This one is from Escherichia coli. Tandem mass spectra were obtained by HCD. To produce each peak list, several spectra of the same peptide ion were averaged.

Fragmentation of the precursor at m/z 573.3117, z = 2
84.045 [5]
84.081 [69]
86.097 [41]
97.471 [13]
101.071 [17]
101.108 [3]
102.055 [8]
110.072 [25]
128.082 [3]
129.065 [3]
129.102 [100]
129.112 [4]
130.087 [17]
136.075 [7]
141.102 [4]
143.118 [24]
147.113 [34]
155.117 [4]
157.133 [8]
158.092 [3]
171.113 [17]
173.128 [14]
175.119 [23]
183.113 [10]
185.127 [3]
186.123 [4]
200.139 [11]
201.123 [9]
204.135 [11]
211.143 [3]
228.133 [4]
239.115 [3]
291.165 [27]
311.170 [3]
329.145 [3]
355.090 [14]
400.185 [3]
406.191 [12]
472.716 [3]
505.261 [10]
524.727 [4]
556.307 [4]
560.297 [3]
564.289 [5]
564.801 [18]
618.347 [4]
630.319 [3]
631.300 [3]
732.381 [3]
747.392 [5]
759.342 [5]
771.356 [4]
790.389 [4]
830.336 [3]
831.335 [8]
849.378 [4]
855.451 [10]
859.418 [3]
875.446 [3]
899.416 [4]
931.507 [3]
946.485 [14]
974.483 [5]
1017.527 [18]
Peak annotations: 147.113 y1; 204.135 y2; 291.165 y3; 406.191 y4; 505.261 y5; 618.347 y6; 747.392 y7; 875.446 y8; 946.485 y9; 1017.527 y10; 200.139 b2; 855.451 b8; 129.102 y1-18; 130.087 y1-17; 186.123 y2-18; 183.113 b2-17; 101.108 a1; 564.801 prec-17(2+); 329.145 int. AQE; 400.185 int. AAQE; 84.045 immonium E-18; 84.081 immonium K-17; 86.097 immonium L/I; 101.071 immonium Q; 102.055 immonium E
Sequence: KAAQEIVN[Deamidated]SGK
Est. probability: 99%
PTMs: deamidation on N8
Formula: C48H84N14O18
Matched intensity: 63%